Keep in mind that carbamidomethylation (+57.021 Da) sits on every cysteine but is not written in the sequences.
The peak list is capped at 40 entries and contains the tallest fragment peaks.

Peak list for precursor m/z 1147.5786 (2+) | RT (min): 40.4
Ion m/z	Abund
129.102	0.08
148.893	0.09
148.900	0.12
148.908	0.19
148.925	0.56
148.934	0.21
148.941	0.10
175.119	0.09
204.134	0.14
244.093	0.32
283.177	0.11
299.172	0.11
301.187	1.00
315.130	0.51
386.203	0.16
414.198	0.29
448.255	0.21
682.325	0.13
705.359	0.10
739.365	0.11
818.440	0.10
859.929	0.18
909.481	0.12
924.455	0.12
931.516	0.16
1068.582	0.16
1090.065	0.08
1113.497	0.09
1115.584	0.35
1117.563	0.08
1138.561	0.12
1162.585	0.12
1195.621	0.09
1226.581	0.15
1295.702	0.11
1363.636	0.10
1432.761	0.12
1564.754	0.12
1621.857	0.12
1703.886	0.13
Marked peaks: 204.134 [y2], 301.187 [y3], 448.255 [y4], 705.359 [y6], 818.440 [y7], 931.516 [y8], 1068.582 [y9], 1295.702 [y11], 1432.761 [y12], 1090.065 [y20(2+)], 244.093 [b3], 315.130 [b4], 414.198 [b5], 1113.497 [b11], 1226.581 [b12], 1363.636 [b13], 682.325 [b13(2+)], 859.929 [b16(2+)], 129.102 [y1-H2O], 283.177 [y3-H2O], 1703.886 [y15-CH4SO], 1162.585 [b12-CH4SO], 386.203 [a5], 1115.584 [prec-CH4SO(2+)], 299.172 [internal GAAV]
ID: DGAAVIM[Oxidation]STHNIHLLEQFPGK 99%
Chemical formula: C101H160N28O31S
Theoretical neutral mass: 2293.1525 Da
Bond coverage: 15 of 20
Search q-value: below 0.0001
Residues whose order the peaks leave open: G2-A3, I6-T9, G20-K21

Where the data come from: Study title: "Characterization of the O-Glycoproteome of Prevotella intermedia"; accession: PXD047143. Sampled organism(s): Prevotella intermedia ATCC 25611 = DSM 20706. The digest was prepared with trypsin. Data acquired on Orbitrap Fusion Lumos.